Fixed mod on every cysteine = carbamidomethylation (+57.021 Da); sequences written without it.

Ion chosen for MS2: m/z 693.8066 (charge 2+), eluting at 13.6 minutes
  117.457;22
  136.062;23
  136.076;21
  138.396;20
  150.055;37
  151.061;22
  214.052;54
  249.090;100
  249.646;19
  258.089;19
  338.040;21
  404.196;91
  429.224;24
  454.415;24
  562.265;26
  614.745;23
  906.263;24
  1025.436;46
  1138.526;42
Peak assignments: 136.08 [immonium Y], 249.09 [b2], 258.09 [PC internal], 404.20 [y3], 562.27 [y5], 1025.44 [y9], 1138.53 [y10]
Putative peptide: TM[+15.9949]IGNYEGTPCK (fairly confident)
PTMs: oxidation on M2
Molecular formula: C57H91N15O21S2
Theoretical neutral mass: 1385.5955 Da
Precursor mass error: +2.2 ppm
Cleavages seen: 4 of 11
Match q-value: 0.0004
Precursor neutral mass: 1385.599 Da

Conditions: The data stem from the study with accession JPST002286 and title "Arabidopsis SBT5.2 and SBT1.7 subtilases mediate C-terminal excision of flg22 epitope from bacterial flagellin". The sample was digested using trypsin. Instrument = Q Exactive; fragmentation = HCD.